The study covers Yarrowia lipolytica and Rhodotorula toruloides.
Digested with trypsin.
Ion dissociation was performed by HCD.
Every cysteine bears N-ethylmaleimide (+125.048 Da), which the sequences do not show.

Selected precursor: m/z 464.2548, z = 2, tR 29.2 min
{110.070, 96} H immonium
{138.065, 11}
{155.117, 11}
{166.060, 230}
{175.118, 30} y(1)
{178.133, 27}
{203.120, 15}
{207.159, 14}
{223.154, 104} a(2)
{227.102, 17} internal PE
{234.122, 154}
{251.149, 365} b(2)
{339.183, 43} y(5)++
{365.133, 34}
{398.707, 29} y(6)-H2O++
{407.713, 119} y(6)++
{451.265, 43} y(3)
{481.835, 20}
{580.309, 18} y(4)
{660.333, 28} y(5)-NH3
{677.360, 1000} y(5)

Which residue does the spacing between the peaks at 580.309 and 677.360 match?
A difference of 97.051 is observed; it matches proline (P), residue mass 97.053.

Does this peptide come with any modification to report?
The answer is no.

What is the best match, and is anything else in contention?
IHPELYR
Estimated confidence: 0.99

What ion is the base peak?
The m/z 677.360 peak is y(5), meaning the last 5 residues (PELYR), charge 1+.

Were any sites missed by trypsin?
Zero.

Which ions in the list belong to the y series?
y1, y3, y4, y5 and y6.

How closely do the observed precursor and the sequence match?
The m/z should be 464.2560 in theory, so the error is -2.5 ppm.